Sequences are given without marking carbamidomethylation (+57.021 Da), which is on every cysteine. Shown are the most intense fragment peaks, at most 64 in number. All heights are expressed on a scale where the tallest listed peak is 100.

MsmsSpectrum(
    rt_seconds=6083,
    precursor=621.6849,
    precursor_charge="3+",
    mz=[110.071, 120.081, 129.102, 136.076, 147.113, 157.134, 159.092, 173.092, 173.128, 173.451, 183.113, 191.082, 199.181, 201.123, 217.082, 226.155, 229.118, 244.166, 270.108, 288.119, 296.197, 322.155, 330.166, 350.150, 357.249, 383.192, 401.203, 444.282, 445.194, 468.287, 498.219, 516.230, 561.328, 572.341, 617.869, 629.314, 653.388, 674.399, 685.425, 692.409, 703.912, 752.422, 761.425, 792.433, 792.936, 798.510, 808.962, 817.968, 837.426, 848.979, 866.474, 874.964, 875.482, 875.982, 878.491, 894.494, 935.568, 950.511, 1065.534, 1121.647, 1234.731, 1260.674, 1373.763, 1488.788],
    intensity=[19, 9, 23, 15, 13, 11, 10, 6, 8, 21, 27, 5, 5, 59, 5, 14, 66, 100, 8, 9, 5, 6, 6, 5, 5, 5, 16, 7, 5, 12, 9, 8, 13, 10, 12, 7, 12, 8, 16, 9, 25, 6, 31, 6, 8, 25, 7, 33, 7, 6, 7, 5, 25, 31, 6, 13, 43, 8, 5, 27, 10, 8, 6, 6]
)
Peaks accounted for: 147.113 (y1 +K); 244.166 (y2 +P); 357.249 (y3 +L); 444.282 (y4 +S); 572.341 (y5 +Q); 685.425 (y6 +I); 798.510 (y7 +L); 935.568 (y8 +H); 468.287 (y8(2+)); 1121.647 (y9 +W); 561.328 (y9(2+)); 1234.731 (y10 +L); 617.869 (y10(2+)); 653.388 (y11(2+) +A); 703.912 (y12(2+) +T); 761.425 (y13(2+) +D); 817.968 (y14(2+) +L); 875.482 (y15(2+) +D); 229.118 (b2 +LD); 629.314 (b6); 1065.534 (b9 +LWH); 129.102 (y1-H2O); 226.155 (y2-H2O); 752.422 (y13-H2O(2+)); 808.962 (y14-H2O(2+)); 866.474 (y15-H2O(2+)); 1488.788 (b13-H2O); 201.123 (a2); 173.092 (internal TA); 217.082 (internal DT); 270.108 (internal DTA-H2O); 288.119 (internal DTA); 330.166 (internal LDT); 401.203 (internal LDTA); 445.194 (internal DLDT); 110.071 (immonium H); 159.092 (immonium W); 875.982 (y15(2+) 13C)
Possible sequences:
1. LDLDTALWHLIQSLPK (99%)
PTMs: none
Calculated monoisotopic mass: 1862.0302 Da
Precursor error: +1.4 ppm
Intensity explained: 76%
Bonds covered: 15 of 15
Stretches of unproven order: none

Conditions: The study's record names Sulfurospirillum multivorans and Sulfurospirillum cavolei NBRC 109482. Experimental condition: material: cells; extract: crude extract, short SDS gel cleanup. Peptides were produced with trypsin as the protease. Spectra from Orbitrap Fusion, fragmentation method HCD.